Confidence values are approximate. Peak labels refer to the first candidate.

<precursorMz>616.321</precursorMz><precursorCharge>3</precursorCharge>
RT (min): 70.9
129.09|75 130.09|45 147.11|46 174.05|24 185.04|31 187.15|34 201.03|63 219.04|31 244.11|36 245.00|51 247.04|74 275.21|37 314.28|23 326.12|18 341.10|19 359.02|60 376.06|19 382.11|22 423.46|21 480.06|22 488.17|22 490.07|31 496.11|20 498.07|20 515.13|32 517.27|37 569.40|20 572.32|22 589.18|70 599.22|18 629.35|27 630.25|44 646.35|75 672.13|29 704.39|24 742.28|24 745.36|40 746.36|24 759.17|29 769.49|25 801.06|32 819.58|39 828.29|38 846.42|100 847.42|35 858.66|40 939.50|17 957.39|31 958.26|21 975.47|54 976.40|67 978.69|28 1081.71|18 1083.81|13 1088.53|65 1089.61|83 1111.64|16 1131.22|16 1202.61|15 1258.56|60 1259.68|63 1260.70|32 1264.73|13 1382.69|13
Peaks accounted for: 147.11 (y1), 275.21 (y2), 517.27 (y4), 646.35 (y5), 745.36 (y6), 846.42 (y7), 975.47 (y8), 488.17 (y8^2), 326.12 (y8^3), 1088.53 (y9), 1258.56 (y11), 630.25 (y11^2), 801.06 (y14^2), 858.66 (y15^2), 247.04 (b2), 376.06 (b3), 490.07 (b4), 589.18 (b5), 759.17 (b7), 129.09 (y1-H2O), 629.35 (y5-NH3), 742.28 (b7-NH3), 219.04 (a2), 746.36 (y6 M+1), 847.42 (y7 M+1)
Match: MDENVGLLETVEELKK - 0.99
Modifications: none
Formula: C79H135N19O29S
Calculated monoisotopic mass: 1845.9394 Da
Cleavages seen: 13 of 15
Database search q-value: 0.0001
Source protein: Myosin-9 (myh9.S, A0A1L8GGP5)
Protein's organism: Xenopus laevis
Order not shown by the fragments: G6-L7, E13-L14

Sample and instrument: The sample was taken from Xenopus laevis. Recorded for this sample: material: egg extract; extract: biotinylated H3.3 N-terminal tail peptide pull-down, streptavidin beads. Proteolysis: trypsin. The instrument was Orbitrap Fusion, and the fragmentation method was HCD. The fragment scans are low resolution (about ±0.5 m/z).